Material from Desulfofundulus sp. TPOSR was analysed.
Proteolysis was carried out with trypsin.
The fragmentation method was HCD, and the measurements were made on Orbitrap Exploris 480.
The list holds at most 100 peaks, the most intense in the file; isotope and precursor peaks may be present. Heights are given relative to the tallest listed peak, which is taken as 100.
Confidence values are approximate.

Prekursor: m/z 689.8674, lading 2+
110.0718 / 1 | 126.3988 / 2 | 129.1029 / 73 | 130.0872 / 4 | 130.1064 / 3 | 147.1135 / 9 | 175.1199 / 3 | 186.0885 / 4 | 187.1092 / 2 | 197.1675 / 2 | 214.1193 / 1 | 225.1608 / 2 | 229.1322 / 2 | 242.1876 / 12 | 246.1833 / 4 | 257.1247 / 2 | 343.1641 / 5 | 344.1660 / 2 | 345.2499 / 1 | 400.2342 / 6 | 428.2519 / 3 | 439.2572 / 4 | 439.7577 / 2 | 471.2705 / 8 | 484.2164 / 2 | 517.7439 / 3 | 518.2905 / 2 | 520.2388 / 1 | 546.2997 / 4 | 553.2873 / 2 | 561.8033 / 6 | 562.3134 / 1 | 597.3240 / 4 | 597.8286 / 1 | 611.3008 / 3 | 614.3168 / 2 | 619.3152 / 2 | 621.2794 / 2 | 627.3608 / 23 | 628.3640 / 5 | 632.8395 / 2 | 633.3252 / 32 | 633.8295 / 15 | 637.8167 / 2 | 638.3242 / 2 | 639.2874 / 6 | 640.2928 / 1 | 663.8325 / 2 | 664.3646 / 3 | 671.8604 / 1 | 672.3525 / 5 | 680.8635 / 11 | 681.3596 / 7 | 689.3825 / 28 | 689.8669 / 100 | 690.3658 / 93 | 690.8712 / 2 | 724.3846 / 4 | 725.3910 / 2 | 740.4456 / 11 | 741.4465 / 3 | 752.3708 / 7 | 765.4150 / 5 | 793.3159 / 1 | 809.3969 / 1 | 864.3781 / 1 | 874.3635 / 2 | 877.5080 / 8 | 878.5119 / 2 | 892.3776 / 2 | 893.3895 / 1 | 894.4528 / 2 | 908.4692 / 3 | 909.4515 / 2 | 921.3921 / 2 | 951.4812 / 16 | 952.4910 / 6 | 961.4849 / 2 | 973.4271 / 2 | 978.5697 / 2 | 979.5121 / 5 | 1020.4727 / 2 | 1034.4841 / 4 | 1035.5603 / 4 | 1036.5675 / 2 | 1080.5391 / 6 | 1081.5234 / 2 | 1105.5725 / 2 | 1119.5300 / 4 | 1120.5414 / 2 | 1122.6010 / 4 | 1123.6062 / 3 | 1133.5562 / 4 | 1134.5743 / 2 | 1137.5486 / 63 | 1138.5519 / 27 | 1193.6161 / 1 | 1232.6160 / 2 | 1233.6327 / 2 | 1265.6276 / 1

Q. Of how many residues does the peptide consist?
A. Number of residues: 16.

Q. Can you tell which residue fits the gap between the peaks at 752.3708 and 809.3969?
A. The distance between the peaks is 57.0261, which fits the residue mass of glycine (G), 57.0215.

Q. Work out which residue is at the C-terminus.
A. Residue: arginine (R).

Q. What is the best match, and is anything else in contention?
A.
1. GGAASGTHIGVAPGAR	0.99

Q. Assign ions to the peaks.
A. 175.1199 y1, 400.2342 y4, 471.2705 y5, 627.3608 y7, 740.4456 y8, 877.5080 y9, 439.2572 y9(2+), 978.5697 y10, 1035.5603 y11, 518.2905 y11(2+), 1122.6010 y12, 561.8033 y12(2+), 597.3240 y13(2+), 632.8395 y14(2+), 186.0885 b3, 257.1247 b4, 639.2874 b8, 752.3708 b9, 809.3969 b10, 908.4692 b11, 979.5121 b12, 1133.5562 b14, 229.1322 y2-NH3, 1105.5725 y12-NH3, 553.2873 y12-NH3(2+), 484.2164 b7-H2O, 621.2794 b8-H2O, 961.4849 b12-H2O, 680.8635 prec-H2O(2+), 689.8669 prec(2+), 110.0718 imm H, 439.7577 y9(2+)+i, 597.8286 y13(2+)+i, 628.3640 y7+i, 640.2928 b8+i, 681.3596 prec-H2O(2+)+i, 690.3658 prec(2+)+i, 690.8712 prec(2+)+2i, 741.4465 y8+i, 878.5119 y9+i, 1036.5675 y11+i, 1123.6062 y12+i

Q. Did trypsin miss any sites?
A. None present.

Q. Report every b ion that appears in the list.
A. b3, b4, b8, b9, b10, b11, b12 and b14.

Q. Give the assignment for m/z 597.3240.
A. The ion y13(2+) accounts for m/z 597.3240: the last 13 residues (ASGTHIGVAPGAR), charge 2+.

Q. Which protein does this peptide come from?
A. Bacillopeptidase F (SAMN02745219_03208, A0A1M6LPT4, Desulfofundulus thermosubterraneus), residues 323 to 338.